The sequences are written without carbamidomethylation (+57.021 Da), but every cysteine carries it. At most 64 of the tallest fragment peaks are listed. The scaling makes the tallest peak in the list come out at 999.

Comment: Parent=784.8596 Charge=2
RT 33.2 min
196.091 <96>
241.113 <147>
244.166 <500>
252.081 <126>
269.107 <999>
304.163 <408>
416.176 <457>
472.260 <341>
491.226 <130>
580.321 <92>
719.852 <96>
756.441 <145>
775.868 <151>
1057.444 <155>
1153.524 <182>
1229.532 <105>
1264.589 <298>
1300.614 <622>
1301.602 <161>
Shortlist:
1) MHFASDNWAGAHPK: high, 90%
Theoretical neutral mass: 1567.6990 Da
Cleavages seen: 4 of 13
From protein: L-threonine aldolase (BruAb2_0052, Q57A31)
Protein's organism: Brucella abortus
Measured neutral mass: 1567.705 Da
Annotation:
* 244.166 = y2
* 580.321 = y6
* 1300.614 = y12
* 269.107 = b2
* 416.176 = b3
* 241.113 = a2

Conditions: Material from Brucella abortus was analysed. The proteins had been digested by trypsin. Recorded on Q Exactive.